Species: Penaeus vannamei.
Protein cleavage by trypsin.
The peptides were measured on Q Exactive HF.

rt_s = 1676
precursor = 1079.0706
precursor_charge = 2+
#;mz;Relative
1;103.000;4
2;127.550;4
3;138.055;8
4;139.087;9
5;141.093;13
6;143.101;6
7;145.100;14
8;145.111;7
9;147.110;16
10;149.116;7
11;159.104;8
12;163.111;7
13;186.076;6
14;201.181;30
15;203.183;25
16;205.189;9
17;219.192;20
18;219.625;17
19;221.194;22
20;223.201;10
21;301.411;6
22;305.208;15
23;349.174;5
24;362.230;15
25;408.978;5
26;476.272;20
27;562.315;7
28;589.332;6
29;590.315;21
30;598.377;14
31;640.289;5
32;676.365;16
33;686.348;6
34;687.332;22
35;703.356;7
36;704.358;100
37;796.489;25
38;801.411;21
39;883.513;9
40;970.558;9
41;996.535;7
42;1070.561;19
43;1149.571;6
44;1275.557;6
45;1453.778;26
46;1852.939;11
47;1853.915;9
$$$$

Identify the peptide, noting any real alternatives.
[iTRAQ8plex]-GNNNPPTSTSSPTK[iTRAQ8plex]F
ID confidence: 99%

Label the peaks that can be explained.
598.377: y(2), 796.489: y(4), 883.513: y(5), 970.558: y(6), 1453.778: y(11), 362.230: b(1), 476.272: b(2), 590.315: b(3), 704.358: b(4), 801.411: b(5), 996.535: b(14)^2+, 686.348: b(4)-18, 687.332: b(4)-17, 562.315: a(3), 676.365: a(4), 1070.561: p-17^2+

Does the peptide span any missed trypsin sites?
1 altogether: after K14.

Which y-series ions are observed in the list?
y2, y4, y5, y6 and y11.

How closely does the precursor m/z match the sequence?
The calculated m/z comes out at 1079.0734, for an error of -2.6 ppm.

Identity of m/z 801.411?
mz=801.411; ion=b(5); description=the first 5 residues (GNNNP), charge 1+